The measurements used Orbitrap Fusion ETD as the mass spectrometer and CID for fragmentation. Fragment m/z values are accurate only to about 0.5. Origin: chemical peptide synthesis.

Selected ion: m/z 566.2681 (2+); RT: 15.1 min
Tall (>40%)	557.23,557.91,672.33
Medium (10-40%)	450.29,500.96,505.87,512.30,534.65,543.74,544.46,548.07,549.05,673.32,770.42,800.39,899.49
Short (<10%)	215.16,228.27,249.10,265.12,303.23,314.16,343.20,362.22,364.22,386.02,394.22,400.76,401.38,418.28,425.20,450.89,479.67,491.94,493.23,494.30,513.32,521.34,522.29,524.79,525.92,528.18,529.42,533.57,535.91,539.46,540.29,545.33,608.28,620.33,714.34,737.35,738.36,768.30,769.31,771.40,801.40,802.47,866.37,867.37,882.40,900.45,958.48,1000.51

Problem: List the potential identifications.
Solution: MTVKC(+57.02)SYSR
Confidence: very strong

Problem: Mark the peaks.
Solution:
prec-H2O^2 557.23
y5 672.33
y6 800.39
y7^2 450.29
y8^2 500.96
y4 512.30
y5 isotope 673.32
y7 899.49
y6^2 400.76
y6 isotope 801.40
b3-H2O 314.16
b2-H2O 215.16
y7-NH3 882.40
y4 isotope 513.32
y7 isotope 900.45
y8 1000.51
b5 620.33
y3 425.20